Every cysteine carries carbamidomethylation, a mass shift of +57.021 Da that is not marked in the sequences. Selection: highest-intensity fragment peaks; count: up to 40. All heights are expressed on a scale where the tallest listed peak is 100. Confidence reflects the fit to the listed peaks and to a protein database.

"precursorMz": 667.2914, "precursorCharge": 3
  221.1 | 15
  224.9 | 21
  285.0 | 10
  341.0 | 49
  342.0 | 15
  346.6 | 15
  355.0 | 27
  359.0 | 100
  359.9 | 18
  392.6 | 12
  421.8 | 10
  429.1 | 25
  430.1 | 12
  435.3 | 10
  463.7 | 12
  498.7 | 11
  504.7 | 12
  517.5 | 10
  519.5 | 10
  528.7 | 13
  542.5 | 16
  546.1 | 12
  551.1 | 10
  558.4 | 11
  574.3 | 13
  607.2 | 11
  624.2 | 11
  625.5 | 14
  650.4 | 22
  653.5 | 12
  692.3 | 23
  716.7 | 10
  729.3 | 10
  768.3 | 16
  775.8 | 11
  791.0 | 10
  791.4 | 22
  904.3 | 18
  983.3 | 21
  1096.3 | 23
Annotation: b6 692.3, y9 1096.3, b7 791.4, y8 983.3, b8 904.3, b6++ 346.6
Assignment: DRGESM(+15.99)VLIDTDEESCK (90%)
Elemental formula: C78H130N22O35S2; Mass error: +0.7 ppm; Explained intensity: 17%; Bonds covered: 4 of 16; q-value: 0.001; Source protein: Sodium/hydrogen exchanger (Tery_0859, Q117Q7); Protein positions: 421-437; Stretches of unproven order: D1-M6, D10-K17

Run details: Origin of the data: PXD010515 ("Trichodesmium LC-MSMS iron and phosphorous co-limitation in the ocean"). Material from Trichodesmium erythraeum IMS101 was analysed. Experimental condition: strain: IMS101. Proteolytic enzyme: trypsin. The instrument in this experiment was Orbitrap Fusion. Fragments were measured at unit resolution, so match them within 0.5 m/z.